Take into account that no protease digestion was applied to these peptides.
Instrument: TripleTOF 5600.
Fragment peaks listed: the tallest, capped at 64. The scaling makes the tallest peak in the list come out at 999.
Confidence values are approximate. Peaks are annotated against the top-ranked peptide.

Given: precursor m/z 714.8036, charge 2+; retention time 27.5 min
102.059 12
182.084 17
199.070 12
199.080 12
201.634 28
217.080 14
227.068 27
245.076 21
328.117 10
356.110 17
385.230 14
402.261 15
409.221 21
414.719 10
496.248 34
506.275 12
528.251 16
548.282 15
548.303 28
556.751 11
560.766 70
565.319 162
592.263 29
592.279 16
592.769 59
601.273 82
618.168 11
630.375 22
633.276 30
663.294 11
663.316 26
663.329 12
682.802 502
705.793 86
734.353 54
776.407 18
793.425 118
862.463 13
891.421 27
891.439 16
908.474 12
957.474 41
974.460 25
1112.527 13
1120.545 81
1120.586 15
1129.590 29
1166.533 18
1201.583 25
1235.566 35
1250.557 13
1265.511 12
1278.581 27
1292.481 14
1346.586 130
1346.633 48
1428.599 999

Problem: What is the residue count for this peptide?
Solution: 11 residues long.

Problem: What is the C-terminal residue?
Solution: Tyrosine [Y].

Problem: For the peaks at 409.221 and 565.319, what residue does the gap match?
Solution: Measured gap 156.098 versus residue mass 156.101: a match to arginine (R).

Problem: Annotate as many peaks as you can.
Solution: y1 182.084, y3 409.221, y4 565.319, y6 793.425, y7 908.474, y8++ 528.251, y9++ 592.769, b2 245.076, y4-NH3 548.303, y5-NH3 663.316, y6-NH3 776.407, y7-NH3 891.439, y8-CH4SO++ 496.248, y9-H2O 1166.533, y10-CH4SO 1235.566, b2-H2O 227.068, b3-H2O 356.110, b5-H2O 618.168, a2 217.080, precursor-CH4SO++ 682.802, precursor-H2O++ 705.793, precursor 1428.599

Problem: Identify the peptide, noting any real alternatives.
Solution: EDEM[+15.9949]DLDRRAY
Confidence: 99%

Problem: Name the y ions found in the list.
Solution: y1, y3, y4, y6, y7, y8 and y9.

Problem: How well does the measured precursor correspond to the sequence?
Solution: Since the calculated m/z is 714.8066, the error works out to -4.2 ppm.